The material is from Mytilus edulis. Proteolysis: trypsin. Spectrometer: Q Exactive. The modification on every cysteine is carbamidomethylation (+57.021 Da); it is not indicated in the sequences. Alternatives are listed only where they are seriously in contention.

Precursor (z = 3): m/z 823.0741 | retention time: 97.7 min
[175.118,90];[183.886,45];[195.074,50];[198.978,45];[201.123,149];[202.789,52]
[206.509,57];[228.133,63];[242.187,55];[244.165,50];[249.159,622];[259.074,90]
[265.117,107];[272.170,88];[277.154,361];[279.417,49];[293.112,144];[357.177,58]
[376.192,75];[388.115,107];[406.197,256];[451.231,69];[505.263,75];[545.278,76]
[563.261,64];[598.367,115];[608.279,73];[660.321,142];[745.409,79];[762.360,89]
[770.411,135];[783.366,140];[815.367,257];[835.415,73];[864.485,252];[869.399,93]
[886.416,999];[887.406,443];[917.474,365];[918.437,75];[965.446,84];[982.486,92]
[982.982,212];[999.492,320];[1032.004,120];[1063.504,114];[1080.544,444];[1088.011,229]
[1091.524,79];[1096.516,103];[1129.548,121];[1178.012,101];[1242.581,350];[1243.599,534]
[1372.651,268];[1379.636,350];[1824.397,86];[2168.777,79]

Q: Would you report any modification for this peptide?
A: No reportable modification.

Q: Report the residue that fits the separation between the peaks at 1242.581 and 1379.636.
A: A residue mass of 137.059, that of histidine (H), matches the observed gap of 137.055.

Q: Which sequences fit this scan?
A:
#1 IYEVLNNELHNELPEFHNSR - high

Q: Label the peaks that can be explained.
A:
- 175.118: y1+
- 249.159: a2+
- 277.154: b2+
- 357.177: int NEL
- 376.192: y3+
- 406.197: b3+
- 505.263: b4+
- 660.321: y5+
- 886.416: y7+
- 999.492: y8+
- 1242.581: y10+
- 1379.636: y11+

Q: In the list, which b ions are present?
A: b2, b3 and b4.

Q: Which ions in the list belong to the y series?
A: y1, y3, y5, y7, y8, y10 and y11.

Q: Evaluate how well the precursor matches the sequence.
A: m/z calculated: 823.0715. Resulting error: +3.1 ppm.

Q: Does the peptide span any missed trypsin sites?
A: None were missed.